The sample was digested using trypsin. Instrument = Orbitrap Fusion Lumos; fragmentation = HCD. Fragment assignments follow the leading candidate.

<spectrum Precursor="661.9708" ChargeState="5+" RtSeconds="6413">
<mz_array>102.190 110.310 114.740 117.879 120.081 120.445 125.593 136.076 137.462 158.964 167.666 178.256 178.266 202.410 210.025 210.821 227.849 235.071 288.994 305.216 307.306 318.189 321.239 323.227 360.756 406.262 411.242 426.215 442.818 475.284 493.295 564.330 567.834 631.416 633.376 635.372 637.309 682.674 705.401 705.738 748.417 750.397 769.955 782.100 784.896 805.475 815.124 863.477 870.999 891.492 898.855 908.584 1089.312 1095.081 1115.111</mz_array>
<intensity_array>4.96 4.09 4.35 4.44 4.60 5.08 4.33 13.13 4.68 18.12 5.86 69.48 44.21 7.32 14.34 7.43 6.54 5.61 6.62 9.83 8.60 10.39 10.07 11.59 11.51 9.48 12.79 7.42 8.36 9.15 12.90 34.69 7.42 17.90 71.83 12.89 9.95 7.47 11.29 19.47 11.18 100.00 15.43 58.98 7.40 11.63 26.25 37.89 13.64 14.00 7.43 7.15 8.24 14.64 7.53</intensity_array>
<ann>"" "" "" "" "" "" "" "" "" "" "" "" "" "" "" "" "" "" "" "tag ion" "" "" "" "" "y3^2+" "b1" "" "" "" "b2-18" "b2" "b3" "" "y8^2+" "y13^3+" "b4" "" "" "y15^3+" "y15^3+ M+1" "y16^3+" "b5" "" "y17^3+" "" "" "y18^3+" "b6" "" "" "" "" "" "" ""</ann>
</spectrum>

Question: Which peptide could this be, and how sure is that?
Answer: (tmtpro)-TSAADLVTETDHRVEDLIVSELRK(tmtpro)
Confidence: 99%

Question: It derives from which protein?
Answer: Inositol monophosphatase 2 (Impa2, Q91UZ5), residues 50 to 73.

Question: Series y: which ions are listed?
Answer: y3, y8, y13, y15, y16, y17 and y18.